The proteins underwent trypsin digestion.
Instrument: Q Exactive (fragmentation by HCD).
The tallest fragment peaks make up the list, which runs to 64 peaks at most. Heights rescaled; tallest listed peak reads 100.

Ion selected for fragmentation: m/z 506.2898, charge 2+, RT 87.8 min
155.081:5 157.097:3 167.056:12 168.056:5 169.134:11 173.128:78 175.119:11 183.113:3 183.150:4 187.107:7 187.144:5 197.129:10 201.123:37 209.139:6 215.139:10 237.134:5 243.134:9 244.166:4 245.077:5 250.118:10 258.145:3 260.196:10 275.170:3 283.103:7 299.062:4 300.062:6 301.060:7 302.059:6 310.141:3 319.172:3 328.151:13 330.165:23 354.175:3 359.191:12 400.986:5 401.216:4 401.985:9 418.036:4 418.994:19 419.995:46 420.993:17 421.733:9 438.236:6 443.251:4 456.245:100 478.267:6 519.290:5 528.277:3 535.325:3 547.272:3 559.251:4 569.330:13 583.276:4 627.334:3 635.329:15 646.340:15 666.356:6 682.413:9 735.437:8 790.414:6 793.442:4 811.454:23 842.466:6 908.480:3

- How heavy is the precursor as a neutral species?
  1010.565 Da, from (m/z − 1.00728) × 2.

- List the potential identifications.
  1) SLELLPPDK 0.99

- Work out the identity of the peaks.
  456.245 is y4, 173.128 is a2, 201.123 is b2, 811.454 is y7, 330.165 is b3, 569.330 is y5, 359.191 is y3, 215.139 is LE-CO internal, 682.413 is y6, 243.134 is LE internal, 438.236 is y4-H2O, 443.251 is b4, 793.442 is y7-H2O, 183.113 is b2-H2O, 310.141 is PPD internal

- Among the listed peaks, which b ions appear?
  b2, b3 and b4.